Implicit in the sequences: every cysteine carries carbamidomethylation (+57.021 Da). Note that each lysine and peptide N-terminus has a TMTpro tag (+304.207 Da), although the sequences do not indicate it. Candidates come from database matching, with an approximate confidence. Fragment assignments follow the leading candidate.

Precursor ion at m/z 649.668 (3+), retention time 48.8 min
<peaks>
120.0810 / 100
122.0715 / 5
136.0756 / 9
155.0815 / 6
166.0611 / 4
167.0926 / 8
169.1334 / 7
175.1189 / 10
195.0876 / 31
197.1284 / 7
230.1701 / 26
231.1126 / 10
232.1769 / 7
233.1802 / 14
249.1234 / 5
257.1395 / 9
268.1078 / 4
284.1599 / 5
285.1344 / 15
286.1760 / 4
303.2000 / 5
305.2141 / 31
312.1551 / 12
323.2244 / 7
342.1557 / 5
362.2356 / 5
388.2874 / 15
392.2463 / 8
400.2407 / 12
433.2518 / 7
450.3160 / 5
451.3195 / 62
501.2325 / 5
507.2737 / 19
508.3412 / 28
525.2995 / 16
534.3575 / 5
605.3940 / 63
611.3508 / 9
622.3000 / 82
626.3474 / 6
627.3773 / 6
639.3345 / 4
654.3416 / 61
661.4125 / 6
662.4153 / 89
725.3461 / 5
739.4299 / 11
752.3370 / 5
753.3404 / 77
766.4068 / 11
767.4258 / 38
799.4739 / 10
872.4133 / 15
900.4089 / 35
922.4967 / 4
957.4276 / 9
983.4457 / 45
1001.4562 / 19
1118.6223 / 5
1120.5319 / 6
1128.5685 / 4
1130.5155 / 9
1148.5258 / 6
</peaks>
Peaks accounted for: 120.0810 [Imm-F]; 662.4153 [y4]; 622.3000 [b3]; 753.3404 [b4]; 605.3940 [y3]; 451.3195 [y1]; 654.3416 [y9-H2O^2+]; 983.4457 [b6-H2O]; 900.4089 [b5]; 195.0876 [internal-HG]; 305.2141 [whole tag]; 508.3412 [y2]; 1001.4562 [b6]; 507.2737 [b2]; 872.4133 [a5]; 285.1344 [internal-FH]; 400.2407 [y5^2+]; 231.1126 [internal-FT-H2O]; 799.4739 [y5]; 1130.5155 [b7-H2O]; 257.1395 [internal-FH-CO]; 392.2463 [b1]; 167.0926 [internal-HG-CO]; 1148.5258 [b7]; 1120.5319 [a7]; 155.0815 [internal-GP]; 249.1234 [internal-FT]; 725.3461 [a4]; 342.1557 [internal-FHG]; 303.2000 [y3^2+]
Candidates, best first:
- SDDMFTFHGPGK	0.99
Modifications: only the fixed ones; Chemical formula: C75[13C]14H133N17[15N]4O25S; Calculated monoisotopic mass: 1945.9853 Da; Bond coverage: 11 of 11; Precursor neutral mass: 1945.982 Da; Order taken from the database: none

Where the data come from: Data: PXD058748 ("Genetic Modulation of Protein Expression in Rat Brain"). Taxon: Rattus norvegicus. Recorded for this sample: material: whole brain. The protease here was trypsin. MS/MS on Orbitrap Fusion, fragmentation by HCD.